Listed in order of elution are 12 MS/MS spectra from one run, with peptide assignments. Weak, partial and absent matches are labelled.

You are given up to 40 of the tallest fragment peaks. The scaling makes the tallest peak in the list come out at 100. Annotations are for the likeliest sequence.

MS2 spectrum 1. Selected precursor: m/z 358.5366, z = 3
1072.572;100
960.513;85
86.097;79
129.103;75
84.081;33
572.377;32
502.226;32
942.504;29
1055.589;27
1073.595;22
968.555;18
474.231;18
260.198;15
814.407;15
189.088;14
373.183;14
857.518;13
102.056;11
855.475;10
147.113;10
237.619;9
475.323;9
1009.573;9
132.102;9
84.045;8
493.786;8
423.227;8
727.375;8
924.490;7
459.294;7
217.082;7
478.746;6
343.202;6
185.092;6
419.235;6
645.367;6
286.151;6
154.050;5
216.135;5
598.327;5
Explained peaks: 132.102: y(1) +I; 260.198: y(2) +K; 475.323: y(4) +SK; 572.377: y(5) +P; 857.518: y(7) +RE; 493.786: y(8)²⁺ +E; 217.082: b(2) +SE; 373.183: b(3) +R; 502.226: b(4) +E; 814.407: b(7) +PSK; 942.504: b(8) +K; 968.555: y(8)-H2O; 924.490: b(8)-H2O; 189.088: a(2); 474.231: a(4); 1073.595: precursor; 84.045: imm(E-H2O); 84.081: imm(K-NH3); 86.097: imm(L/I); 102.056: imm(E)
Top candidate: SEREPSKKI [99%]
Precursor mass error: +0.3 ppm
Protein's organism: Homo sapiens

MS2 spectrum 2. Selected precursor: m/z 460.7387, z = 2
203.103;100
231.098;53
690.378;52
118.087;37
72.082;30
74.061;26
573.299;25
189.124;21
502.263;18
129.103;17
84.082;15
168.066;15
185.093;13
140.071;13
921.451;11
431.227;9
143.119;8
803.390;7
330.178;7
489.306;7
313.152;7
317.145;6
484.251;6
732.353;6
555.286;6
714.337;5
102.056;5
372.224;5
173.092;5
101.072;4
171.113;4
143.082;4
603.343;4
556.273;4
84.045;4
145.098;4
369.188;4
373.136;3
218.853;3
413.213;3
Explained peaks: 118.087: y(1) +V; 189.124: y(2) +A; 489.306: y(5) +KTA; 603.343: y(6) +N; 690.378: y(7) +S; 231.098: b(2) +TE; 732.353: b(7); 803.390: b(8) +A; 171.113: y(2)-H2O; 714.337: b(7)-H2O; 74.061: a(1); 203.103: a(2); 143.082: AA internal; 145.098: TA-CO internal; 173.092: TA internal; 330.178: SNK internal; 372.224: KTAA internal; 431.227: SNKT internal; 72.082: imm(V); 84.045: imm(E-H2O); 84.082: imm(K-NH3); 102.056: imm(E)
Top candidate: TESNKTAAV [99%]
Precursor mass error: +1.9 ppm
Protein's organism: Homo sapiens

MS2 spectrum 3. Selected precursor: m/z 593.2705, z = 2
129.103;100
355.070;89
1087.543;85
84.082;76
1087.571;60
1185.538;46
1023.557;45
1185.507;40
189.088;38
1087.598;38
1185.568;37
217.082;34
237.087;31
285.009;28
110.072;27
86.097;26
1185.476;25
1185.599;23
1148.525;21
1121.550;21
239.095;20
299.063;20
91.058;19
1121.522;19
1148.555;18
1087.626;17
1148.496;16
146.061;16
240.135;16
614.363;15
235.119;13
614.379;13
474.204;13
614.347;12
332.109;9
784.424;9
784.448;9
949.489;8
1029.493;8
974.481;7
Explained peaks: 217.082: b(2) +SE; 332.109: b(3) +D; 189.088: a(2); 1185.538: precursor; 84.082: imm(K-NH3)
Top candidate: SEDSSTSKVM(ox)V [60%] / another sequence or form [40%]

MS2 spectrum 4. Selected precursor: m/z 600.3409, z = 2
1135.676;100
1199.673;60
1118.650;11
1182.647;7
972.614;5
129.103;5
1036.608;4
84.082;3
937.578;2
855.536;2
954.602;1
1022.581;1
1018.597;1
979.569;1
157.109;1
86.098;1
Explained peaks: 1018.597: b(8); 979.569: y(8)-CH4SO; 855.536: b(7)-CH4SO; 954.602: b(8)-CH4SO; 1199.673: precursor; 84.082: imm(K-NH3); 86.098: imm(L/I)
Top candidate: RM(ox)AFLRKVY [60%] / another sequence or form [40%]

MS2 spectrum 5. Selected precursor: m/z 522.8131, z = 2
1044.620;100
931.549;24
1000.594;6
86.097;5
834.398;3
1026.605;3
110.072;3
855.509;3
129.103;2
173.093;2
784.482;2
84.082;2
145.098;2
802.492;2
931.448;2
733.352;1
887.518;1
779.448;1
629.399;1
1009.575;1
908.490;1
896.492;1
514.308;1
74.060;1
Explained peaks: 629.399: y(5); 173.093: b(2) +TA; 784.482: b(7); 855.509: y(7)-NH3; 896.492: b(8)-NH3; 74.060: a(1); 145.098: a(2); 514.308: precursor-NH3²⁺; 1044.620: precursor; 86.097: imm(L/I)
Top candidate: TASRVIREL [90%]
Precursor mass error: +2.8 ppm
Protein's organism: Homo sapiens

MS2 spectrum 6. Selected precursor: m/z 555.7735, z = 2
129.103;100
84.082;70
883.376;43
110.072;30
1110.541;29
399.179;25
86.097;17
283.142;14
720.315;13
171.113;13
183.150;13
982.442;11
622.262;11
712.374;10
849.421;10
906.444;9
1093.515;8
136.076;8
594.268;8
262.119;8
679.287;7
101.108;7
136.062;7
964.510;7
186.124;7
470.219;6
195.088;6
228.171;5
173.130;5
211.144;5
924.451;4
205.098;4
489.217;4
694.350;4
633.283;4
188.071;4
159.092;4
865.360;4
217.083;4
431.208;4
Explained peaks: 205.098: y(1) +W; 262.119: y(2) +G; 399.179: y(3) +H; 470.219: y(4) +A; 633.283: y(5) +Y; 720.315: y(6) +S; 883.376: y(7) +Y; 982.442: y(8) +V; 228.171: b(2) +KV; 712.374: b(6); 849.421: b(7) +H; 906.444: b(8) +G; 865.360: y(7)-H2O; 211.144: b(2)-NH3; 694.350: b(6)-H2O; 101.108: a(1); 1110.541: precursor; 84.082: imm(K-NH3); 110.072: imm(H); 136.076: imm(Y); 159.092: imm(W)
Top candidate: KVYSYAHGW [99%]
Precursor mass error: +2.7 ppm
Protein's organism: Homo sapiens

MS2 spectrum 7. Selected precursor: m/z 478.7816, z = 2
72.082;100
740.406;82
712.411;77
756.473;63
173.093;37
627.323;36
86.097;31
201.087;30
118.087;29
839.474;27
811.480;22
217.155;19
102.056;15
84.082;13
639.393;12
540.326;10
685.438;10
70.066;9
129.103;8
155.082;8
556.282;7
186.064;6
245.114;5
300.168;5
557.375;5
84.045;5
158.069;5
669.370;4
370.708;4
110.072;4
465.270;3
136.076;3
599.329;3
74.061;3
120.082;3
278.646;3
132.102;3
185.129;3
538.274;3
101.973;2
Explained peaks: 118.087: y(1) +V; 217.155: y(2) +V; 557.375: y(5) +RAL; 685.438: y(6) +Q; 756.473: y(7) +A; 201.087: b(2) +AE; 556.282: b(5) +AQR; 278.646: b(5)²⁺; 627.323: b(6) +A; 740.406: b(7) +L; 370.708: b(7)²⁺; 839.474: b(8) +V; 538.274: b(5)-H2O; 173.093: a(2); 599.329: a(6); 712.411: a(7); 811.480: a(8); 185.129: AL internal; 72.082: imm(V); 84.045: imm(E-H2O); 86.097: imm(L/I); 102.056: imm(E)
Top candidate: AEAQRALVV [99%]
Precursor mass error: +3.7 ppm
Protein's organism: Homo sapiens

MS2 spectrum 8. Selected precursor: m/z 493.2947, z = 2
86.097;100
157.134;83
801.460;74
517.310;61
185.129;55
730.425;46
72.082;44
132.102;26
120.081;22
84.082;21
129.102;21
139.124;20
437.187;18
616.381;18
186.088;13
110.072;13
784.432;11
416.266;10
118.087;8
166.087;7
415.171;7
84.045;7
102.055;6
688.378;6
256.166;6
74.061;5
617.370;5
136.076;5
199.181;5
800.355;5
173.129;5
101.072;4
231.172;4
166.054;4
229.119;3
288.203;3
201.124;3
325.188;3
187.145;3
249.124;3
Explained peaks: 132.102: y(1) +L; 288.203: y(2) +R; 416.266: y(3) +Q; 517.310: y(4) +T; 616.381: y(5) +V; 730.425: y(6) +N; 801.460: y(7) +A; 185.129: b(2) +AL; 256.166: b(3) +A; 784.432: y(7)-NH3; 157.134: a(2); 173.129: VT-CO internal; 186.088: AN internal; 201.124: VT internal; 72.082: imm(V); 74.061: imm(T); 84.045: imm(Q-NH3); 86.097: imm(L/I); 101.072: imm(Q)
Top candidate: ALANVTQRL [99%]
Precursor mass error: +3.3 ppm
Protein's organism: Homo sapiens

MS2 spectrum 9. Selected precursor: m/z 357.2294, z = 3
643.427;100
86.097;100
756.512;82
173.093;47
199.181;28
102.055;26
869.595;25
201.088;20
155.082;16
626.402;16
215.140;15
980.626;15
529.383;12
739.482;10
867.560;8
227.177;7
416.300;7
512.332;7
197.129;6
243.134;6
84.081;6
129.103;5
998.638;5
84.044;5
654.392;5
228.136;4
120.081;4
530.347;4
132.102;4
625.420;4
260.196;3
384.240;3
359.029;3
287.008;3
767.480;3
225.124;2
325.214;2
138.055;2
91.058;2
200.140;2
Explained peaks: 132.102: y(1) +I; 260.196: y(2) +K; 416.300: y(3) +R; 529.383: y(4) +L; 643.427: y(5) +N; 756.512: y(6) +L; 869.595: y(7) +L; 998.638: y(8) +E; 201.088: b(2) +AE; 200.140: y(3)-NH3²⁺; 626.402: y(5)-NH3; 739.482: y(6)-NH3; 980.626: y(8)-H2O; 173.093: a(2); 199.181: LL-CO internal; 215.140: EL-CO internal; 225.124: EL-H2O internal; 227.177: LL internal; 228.136: LN internal; 243.134: EL internal; 512.332: NLRK internal; 84.044: imm(E-H2O); 84.081: imm(K-NH3); 86.097: imm(L/I); 102.055: imm(E)
Top candidate: AELLNLRKI [99%]
Precursor mass error: +0.8 ppm
Protein's organism: Homo sapiens

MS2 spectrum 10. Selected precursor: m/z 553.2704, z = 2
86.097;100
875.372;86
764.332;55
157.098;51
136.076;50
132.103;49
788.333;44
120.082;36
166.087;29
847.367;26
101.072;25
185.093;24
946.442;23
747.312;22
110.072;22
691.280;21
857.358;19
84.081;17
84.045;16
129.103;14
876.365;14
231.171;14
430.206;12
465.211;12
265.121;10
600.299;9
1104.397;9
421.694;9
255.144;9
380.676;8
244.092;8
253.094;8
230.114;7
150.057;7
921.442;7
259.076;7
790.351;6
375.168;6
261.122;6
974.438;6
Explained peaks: 132.103: y(1) +L; 231.171: y(2) +V; 921.442: y(7); 185.093: b(2) +SP; 747.312: b(6); 875.372: b(7) +Q; 974.438: b(8) +V; 857.358: b(7)-H2O; 157.098: a(2); 946.442: a(8); 244.092: DQ internal; 253.094: HD internal; 261.122: PY internal; 84.045: imm(Q-NH3); 86.097: imm(L/I); 101.072: imm(Q); 110.072: imm(H); 120.082: imm(F); 136.076: imm(Y)
Top candidate: SPYFHDQVL [98%]
Precursor mass error: +2.0 ppm
Protein's organism: Homo sapiens

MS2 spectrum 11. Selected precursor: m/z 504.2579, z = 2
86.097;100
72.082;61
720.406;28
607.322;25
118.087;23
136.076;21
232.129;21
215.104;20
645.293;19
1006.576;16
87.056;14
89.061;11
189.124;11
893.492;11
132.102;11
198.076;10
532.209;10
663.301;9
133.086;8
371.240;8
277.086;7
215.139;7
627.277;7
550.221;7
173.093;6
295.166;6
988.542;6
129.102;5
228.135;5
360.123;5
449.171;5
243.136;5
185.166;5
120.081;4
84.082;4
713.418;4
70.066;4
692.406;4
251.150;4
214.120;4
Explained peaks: 118.087: y(1) +V; 232.129: y(2) +N; 173.093: b(2) +TA; 449.171: b(4) +M(ox)E; 550.221: b(5) +T; 663.301: b(6) +L; 214.120: y(2)-H2O; 215.104: y(2)-NH3; 532.209: b(5)-H2O; 645.293: b(6)-H2O; 215.139: TL internal; 228.135: IN internal; 277.086: M(ox)E internal; 72.082: imm(V); 86.097: imm(L/I); 87.056: imm(N)
Top candidate: TAM(ox)ETLINV [99%]
Precursor mass error: +0.7 ppm
Protein's organism: Homo sapiens

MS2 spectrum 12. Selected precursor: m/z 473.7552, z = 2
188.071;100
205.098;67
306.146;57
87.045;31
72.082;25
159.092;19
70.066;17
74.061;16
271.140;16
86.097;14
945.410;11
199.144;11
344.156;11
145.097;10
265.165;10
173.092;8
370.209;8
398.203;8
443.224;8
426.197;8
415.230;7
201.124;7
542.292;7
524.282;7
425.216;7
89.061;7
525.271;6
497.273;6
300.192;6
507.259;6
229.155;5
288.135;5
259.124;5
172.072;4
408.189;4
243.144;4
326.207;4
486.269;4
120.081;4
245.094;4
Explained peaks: 205.098: y(1) +W; 306.146: y(2) +T; 173.092: b(2) +AT; 344.156: b(4) +NG; 443.224: b(5) +V; 542.292: b(6) +V; 288.135: y(2)-H2O; 486.269: y(4)-H2O; 425.216: b(5)-H2O; 426.197: b(5)-NH3; 524.282: b(6)-H2O; 525.271: b(6)-NH3; 145.097: a(2); 415.230: a(5); 172.072: NG internal; 199.144: VV internal; 201.124: VT internal; 271.140: NGV internal; 300.192: VVT internal; 370.209: NGVV internal; 72.082: imm(V); 74.061: imm(T); 159.092: imm(W)
Top candidate: ATNGVVVTW [99%]
Precursor mass error: +4.1 ppm
Protein's organism: Homo sapiens

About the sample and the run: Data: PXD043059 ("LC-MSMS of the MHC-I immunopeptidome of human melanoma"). Material from Homo sapiens was analysed. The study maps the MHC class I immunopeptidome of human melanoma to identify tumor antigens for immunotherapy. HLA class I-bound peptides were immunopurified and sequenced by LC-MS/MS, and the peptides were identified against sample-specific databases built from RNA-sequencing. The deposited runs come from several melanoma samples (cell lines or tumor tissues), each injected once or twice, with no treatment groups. Recorded for this sample: extract: MHC class I immunoprecipitated peptides. No enzymatic digestion preceded the measurement of these peptides. MS/MS acquired on orbitrap.